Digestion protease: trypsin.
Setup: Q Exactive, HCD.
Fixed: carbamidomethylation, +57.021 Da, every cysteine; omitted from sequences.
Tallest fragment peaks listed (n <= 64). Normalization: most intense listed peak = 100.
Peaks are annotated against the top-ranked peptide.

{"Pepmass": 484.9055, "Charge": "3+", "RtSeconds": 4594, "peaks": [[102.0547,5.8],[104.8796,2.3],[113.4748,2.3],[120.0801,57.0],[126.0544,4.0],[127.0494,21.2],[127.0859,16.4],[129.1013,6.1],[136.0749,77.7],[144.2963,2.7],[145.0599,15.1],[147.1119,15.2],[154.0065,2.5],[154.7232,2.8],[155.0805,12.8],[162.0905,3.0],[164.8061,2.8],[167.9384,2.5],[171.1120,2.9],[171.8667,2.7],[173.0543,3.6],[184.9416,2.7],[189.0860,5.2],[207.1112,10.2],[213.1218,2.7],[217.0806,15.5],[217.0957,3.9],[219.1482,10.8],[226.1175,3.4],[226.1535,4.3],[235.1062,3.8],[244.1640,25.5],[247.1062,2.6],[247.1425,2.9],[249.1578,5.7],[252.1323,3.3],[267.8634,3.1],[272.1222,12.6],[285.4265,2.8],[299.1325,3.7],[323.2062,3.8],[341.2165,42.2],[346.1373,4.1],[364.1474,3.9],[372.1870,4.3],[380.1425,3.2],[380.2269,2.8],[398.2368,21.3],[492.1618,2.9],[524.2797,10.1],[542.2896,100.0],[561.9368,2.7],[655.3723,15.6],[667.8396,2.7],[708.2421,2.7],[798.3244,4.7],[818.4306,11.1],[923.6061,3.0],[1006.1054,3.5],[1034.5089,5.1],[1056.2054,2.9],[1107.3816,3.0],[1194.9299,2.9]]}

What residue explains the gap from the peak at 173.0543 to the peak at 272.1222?
It works out to 99.0679, which fits valine (V) (residue mass 99.0684).

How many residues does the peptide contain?
Number of residues: 14.

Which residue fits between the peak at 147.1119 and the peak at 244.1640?
It works out to 97.0521, which fits proline (P) (residue mass 97.0528).

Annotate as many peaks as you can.
imm E: 102.0547
imm F: 120.0801
int GP-CO: 127.0859
y1-H2O+: 129.1013
imm Y: 136.0749
a2+: 145.0599
y1+: 147.1119
int GP: 155.0805
y3++: 171.1120
b2+: 173.0543
int SE-CO: 189.0860
int FS-CO: 207.1112
int SE: 217.0806
int FS-H2O: 217.0957
int VF-CO: 219.1482
y2-H2O+: 226.1535
int FS: 235.1062
y2+: 244.1640
int VF: 247.1425
int GPP: 252.1323
b3+: 272.1222
int GSGP: 299.1325
y3-H2O+: 323.2062
y3+: 341.2165
int FSE-H2O: 346.1373
int FSE: 364.1474
int SEY: 380.1425
y4-H2O+: 380.2269
y4+: 398.2368
y6-H2O+: 524.2797
y6+: 542.2896
y7+: 655.3723
b7+: 798.3244
y8+: 818.4306
y10+: 1034.5089

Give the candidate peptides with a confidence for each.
{"GDVFSEYIGSGPPK": "secure"}

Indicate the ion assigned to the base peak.
m/z 542.2896 represents y6+, namely the last 6 residues (GSGPPK), charge 1+.

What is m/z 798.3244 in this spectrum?
That's b7+ at m/z 798.3244, in other words the first 7 residues (GDVFSEY), charge 1+.

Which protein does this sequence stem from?
Bm3952, isoform b (Bm1_41005, A0A0H5SCA5), residues 143 to 156.